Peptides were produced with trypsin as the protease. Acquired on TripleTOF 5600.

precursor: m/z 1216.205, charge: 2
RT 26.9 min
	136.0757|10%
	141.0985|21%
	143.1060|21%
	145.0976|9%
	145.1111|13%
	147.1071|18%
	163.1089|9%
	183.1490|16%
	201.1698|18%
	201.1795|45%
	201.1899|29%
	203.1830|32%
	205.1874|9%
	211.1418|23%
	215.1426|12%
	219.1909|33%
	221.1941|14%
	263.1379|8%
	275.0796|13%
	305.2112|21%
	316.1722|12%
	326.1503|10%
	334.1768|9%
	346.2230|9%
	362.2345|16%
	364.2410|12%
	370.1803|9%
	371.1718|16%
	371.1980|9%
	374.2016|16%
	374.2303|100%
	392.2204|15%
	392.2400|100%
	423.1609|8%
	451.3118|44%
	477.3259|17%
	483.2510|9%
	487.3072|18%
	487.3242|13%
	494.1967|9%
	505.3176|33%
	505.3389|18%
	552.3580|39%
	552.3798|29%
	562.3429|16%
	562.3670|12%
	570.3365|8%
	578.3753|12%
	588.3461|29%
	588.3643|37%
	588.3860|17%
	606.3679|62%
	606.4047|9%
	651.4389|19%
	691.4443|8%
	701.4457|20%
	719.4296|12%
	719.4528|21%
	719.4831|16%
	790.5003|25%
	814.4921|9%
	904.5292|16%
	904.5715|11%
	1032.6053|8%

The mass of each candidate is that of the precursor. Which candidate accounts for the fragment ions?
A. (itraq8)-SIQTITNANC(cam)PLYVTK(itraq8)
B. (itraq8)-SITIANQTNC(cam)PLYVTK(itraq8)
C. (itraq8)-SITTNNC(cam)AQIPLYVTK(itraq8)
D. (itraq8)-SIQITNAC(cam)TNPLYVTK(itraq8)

B = (itraq8)-SITIANQTNC(cam)PLYVTK(itraq8). Matched b and y ions stand at 5 for A, 10 for B, 6 for C and 6 for D.

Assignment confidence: high, 99%
Peak identities: y1 at 451.3118, y2 at 552.3580, y3 at 651.4389, y4 at 814.4921, b1 at 392.2400, b2 at 505.3176, b3 at 606.3679, b4 at 719.4528, b5 at 790.5003, b6 at 904.5292, b7 at 1032.6053, b2-H2O at 487.3072, b3-H2O at 588.3643, b4-H2O at 701.4457, a1 at 364.2410, a2 at 477.3259, a3 at 578.3753, internal C(cam)PL at 371.1718, internal PLY at 374.2016, immonium Y at 136.0757, intact tag at 305.2112